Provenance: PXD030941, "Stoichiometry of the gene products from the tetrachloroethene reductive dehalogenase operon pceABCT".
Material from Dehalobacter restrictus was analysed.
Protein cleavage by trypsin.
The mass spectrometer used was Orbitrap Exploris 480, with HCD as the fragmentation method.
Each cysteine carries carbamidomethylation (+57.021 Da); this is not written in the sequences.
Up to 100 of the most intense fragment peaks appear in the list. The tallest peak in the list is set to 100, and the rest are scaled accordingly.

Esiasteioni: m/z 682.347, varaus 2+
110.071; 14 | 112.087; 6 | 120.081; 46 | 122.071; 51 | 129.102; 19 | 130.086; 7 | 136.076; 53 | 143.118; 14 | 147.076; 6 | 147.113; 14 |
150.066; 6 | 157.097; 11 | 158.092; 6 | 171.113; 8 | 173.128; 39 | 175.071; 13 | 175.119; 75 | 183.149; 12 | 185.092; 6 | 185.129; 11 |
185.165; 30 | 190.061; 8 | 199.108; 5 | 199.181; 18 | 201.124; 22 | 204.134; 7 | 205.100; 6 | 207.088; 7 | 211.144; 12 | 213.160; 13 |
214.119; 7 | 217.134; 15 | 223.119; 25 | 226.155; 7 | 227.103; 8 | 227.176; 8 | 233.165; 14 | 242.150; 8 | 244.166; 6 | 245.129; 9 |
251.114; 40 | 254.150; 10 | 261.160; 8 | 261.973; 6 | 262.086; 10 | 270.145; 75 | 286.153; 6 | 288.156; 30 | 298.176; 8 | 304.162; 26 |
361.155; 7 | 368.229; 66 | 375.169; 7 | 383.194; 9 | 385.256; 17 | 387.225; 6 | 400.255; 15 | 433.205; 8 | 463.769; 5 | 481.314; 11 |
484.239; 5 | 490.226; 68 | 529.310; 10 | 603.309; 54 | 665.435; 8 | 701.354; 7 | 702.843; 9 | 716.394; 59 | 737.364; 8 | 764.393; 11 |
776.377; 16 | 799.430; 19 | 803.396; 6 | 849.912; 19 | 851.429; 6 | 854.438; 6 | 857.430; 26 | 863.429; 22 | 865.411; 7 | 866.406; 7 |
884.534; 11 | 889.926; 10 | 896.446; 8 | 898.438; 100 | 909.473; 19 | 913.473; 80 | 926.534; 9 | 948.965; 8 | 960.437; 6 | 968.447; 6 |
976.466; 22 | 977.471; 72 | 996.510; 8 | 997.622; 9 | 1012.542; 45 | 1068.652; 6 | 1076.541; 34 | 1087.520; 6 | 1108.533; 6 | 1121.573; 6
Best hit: SSIVNM[Oxidation]LLGEER
Estimated probability: 99%
Modified residues: oxidation on M6
Intensity explained: 39%
Bonds covered: 10 of 11
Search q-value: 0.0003
Measured neutral mass: 1362.679 Da
Order not fixed by the main ion series: none
Peak labels: 112.09 (imm(R-NH3)), 147.08 (a2), 158.09 (y1-NH3), 175.07 (b2), 175.12 (y1), 270.15 (b3-H2O), 286.15 (y2-H2O), 288.16 (b3), 304.16 (y2), 361.16 (VNM[Oxidation] internal), 375.17 (NM[Oxidation]L internal), 387.23 (b4), 433.21 (y3), 484.24 (b5-NH3), 490.23 (y4), 603.31 (y5), 716.39 (y6), 799.43 (y7-CH4SO), 863.43 (y7), 913.47 (b9-H2O), 960.44 (y8-NH3), 977.47 (y8), 1012.54 (y9-CH4SO), 1076.54 (y9)